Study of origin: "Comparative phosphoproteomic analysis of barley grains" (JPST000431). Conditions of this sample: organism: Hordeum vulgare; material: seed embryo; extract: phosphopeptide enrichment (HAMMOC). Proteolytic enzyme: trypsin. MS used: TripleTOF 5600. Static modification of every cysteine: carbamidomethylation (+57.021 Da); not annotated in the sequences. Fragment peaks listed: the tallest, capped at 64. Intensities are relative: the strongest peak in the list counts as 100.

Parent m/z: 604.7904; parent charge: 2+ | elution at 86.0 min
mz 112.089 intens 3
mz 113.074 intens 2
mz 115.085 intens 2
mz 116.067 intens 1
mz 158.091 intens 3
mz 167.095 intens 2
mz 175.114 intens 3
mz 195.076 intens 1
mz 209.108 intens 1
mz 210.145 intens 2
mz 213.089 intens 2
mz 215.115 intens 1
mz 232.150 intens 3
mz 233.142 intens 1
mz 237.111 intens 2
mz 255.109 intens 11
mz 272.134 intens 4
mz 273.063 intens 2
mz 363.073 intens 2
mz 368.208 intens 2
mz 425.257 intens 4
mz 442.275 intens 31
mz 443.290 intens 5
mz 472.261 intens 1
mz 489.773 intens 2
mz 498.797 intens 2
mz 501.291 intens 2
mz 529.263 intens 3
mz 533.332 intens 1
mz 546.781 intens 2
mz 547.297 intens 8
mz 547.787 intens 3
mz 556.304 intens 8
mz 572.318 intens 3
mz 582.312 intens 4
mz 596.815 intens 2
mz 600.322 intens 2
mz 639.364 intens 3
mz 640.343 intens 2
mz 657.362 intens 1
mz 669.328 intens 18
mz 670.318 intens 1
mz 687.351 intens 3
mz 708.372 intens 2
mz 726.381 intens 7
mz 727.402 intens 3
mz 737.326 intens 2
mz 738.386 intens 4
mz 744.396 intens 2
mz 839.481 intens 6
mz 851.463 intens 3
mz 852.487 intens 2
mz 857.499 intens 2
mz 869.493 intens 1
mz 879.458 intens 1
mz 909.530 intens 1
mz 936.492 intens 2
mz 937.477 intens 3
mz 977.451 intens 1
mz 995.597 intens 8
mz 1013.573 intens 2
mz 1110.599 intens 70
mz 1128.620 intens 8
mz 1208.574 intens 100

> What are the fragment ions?
mz,ion
442.28,y4
737.33,y7
272.13,b2
472.26,b4
529.26,b5
977.45,b9
158.09,y1-NH3
215.12,y2-NH3
425.26,y4-NH3
639.36,y7-H3PO4
726.38,y8-H3PO4
839.48,y9-H3PO4
255.11,b2-NH3
669.33,b7-H3PO4
879.46,b9-H3PO4
936.49,b10-H3PO4
1208.57,precursor

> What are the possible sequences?
1. DRLSGAS[+79.9663]PLGR | fairly high, 95%

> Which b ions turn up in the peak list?
b2, b4, b5 and b9.